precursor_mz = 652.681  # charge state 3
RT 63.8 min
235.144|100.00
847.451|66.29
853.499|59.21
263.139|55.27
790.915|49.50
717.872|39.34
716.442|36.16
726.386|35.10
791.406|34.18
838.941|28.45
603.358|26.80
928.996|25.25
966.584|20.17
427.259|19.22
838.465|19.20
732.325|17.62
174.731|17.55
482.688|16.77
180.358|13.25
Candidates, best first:
- VYLEENNGALHISNVRK | confident
Molecular formula: C85H138N26O27
Theoretical neutral mass: 1955.0225 Da
Matched intensity: 83%
Cleavages seen: 8 of 16
From protein: CD48 antigen (Cd48, P18181)
Protein positions: 84-100
Species: Mus musculus
What each peak is: 235.144: a2, 263.139: b2, 427.259: y7²⁺, 603.358: y5, 716.442: y6, 717.872: y13-NH3²⁺, 726.386: y13²⁺, 790.915: y14²⁺, 838.941: y15-NH3²⁺, 847.451: y15²⁺, 853.499: y7, 928.996: y16²⁺, 966.584: y8

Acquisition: The analysed material came from Mus musculus. Enzyme: trypsin. These are HCD spectra acquired on Orbitrap Exploris 480.